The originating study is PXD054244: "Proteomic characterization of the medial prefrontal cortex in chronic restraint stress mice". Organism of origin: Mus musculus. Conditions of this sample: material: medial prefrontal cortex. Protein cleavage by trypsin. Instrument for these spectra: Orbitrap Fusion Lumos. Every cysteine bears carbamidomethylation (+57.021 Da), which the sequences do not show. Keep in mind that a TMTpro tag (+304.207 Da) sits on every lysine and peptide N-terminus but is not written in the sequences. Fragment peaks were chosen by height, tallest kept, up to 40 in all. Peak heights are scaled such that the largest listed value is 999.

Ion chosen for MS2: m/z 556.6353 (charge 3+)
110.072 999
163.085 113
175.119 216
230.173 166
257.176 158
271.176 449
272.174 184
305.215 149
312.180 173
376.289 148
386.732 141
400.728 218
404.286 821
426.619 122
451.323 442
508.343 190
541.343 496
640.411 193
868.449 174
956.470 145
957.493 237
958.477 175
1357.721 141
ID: VHVCAECGK
Probability: 0.99
Chemical formula: C58[13C]14H120N16[15N]4O20S2
Monoisotopic mass: 1666.8780 Da
Error: +3.6 ppm
Intensity explained: 68%
Bond coverage: 6 of 8
Identified fragments: 110.072 is imm(H); 271.176 is b2(2+); 305.215 is intact tag; 376.289 is a1; 400.728 is b4(2+); 404.286 is b1; 451.323 is y1; 508.343 is y2; 541.343 is b2; 640.411 is b3; 868.449 is y5